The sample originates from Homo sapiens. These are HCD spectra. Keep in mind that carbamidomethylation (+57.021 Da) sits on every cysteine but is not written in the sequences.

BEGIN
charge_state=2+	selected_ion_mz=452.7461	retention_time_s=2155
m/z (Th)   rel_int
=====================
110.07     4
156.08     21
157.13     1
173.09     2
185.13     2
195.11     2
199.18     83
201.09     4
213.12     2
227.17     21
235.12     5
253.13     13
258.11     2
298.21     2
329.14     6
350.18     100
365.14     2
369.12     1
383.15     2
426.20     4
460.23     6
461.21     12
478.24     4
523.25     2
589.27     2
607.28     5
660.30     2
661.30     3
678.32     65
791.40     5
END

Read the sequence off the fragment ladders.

Precursor m/z = 452.7461, charge = 2+, neutral mass = 903.478 Da.

Beginning at water plus a proton (19.018), read the y ions from the C-terminus:
y1 156.08: +137.06 = H
y2 253.13: +97.05 = P
y3 350.18: +97.05 = P
y4 478.24: +128.06 = Q
y5 607.28: +129.04 = E
y6 678.32: +71.04 = A
y7 791.40: +113.08 = L/I
From the last y ion up to MH+: 113.08 = L/I

From the N-terminus, the b series, with one proton (1.007) as its origin:
b2 227.17: +226.16 = tentatively L/I + L/I
b3 298.21: +71.04 = A

The matched sequence, LIAEQPPH, has a theoretical mass of 903.481 Da. The masses do not tell L from I, so that choice is not read from the ladders.

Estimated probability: 99%
Marked peaks: 156.08 y1, 253.13 y2, 350.18 y3, 478.24 y4, 607.28 y5, 678.32 y6, 791.40 y7, 227.17 b2, 298.21 b3, 235.12 y2-H2O, 460.23 y4-H2O, 461.21 y4-NH3, 589.27 y5-H2O, 660.30 y6-H2O, 661.30 y6-NH3, 199.18 a2, 157.13 IA-CO internal, 173.09 AE-CO internal, 185.13 IA internal, 195.11 PP internal, 201.09 AE internal, 258.11 EQ internal, 329.14 AEQ internal, 426.20 AEQP internal, 110.07 H immonium